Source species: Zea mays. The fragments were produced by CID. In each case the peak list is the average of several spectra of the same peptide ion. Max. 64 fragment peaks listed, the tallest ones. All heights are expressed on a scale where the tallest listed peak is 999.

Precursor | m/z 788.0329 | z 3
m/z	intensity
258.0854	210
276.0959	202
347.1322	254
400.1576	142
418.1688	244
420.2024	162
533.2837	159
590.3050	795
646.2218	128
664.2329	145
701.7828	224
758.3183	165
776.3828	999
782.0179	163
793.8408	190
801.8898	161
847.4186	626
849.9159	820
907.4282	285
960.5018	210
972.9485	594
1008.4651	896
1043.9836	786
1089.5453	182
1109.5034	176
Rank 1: GSMAAMDPHEFVELAWGLADSK
Reliability: 99%
Modifications: none; Chemical formula: C104H156N26O33S2; Theoretical neutral mass: 2361.0770 Da; Source protein: DIMBOA UDP-glucosyltransferase BX9 (BX9, B4G072); Protein positions: 277-298
Peak identities:
258.0854	b3-H2O
276.0959	b3
347.1322	b4
400.1576	b5-H2O
418.1688	b5
420.2024	y4
533.2837	y5
590.3050	y6
646.2218	b7-H2O
664.2329	b7
701.7828	b13++
758.3183	b14++
776.3828	y7
782.0179	precursor-H2O+++
793.8408	b15++
847.4186	y8
849.9159	y15++
907.4282	y16++
960.5018	y9
972.9485	y17++
1008.4651	y18++
1043.9836	y19++
1089.5453	y10
1109.5034	y20++